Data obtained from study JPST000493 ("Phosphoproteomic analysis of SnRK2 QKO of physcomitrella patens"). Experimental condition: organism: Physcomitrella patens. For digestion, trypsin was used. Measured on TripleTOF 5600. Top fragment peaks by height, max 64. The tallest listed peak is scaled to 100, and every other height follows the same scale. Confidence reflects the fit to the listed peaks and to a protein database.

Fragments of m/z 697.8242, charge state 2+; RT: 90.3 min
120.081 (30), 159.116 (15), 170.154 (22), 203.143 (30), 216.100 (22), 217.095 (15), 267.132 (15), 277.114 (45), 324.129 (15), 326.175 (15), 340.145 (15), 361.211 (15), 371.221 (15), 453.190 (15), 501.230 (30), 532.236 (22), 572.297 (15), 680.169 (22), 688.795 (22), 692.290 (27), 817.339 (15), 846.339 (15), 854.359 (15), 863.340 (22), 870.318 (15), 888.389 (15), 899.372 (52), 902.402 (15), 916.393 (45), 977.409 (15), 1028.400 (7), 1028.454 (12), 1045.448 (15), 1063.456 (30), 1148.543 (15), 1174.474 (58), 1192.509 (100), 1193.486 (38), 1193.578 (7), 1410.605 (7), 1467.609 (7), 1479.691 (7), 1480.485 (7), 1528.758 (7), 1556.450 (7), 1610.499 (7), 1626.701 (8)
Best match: SQDGLSDNVFEIA
Probability: 0.99
Modified residues: none; Elemental formula: C59H91N15O24; Monoisotopic mass: 1393.6361 Da; Matched intensity: 37%; Bonds covered: 6 of 12; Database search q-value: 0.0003; Residues whose order the peaks leave open: S1-Q2, D3-L5, S6-N8, I12-A13
Ion assignments: Imm-F (120.081), y2+ (203.143), b2+ (216.100), b5+ (501.230), b8+ (817.339), b9-NH3+ (899.372), b9+ (916.393), b10-H2O+ (1045.448), b10+ (1063.456), b11+ (1192.509)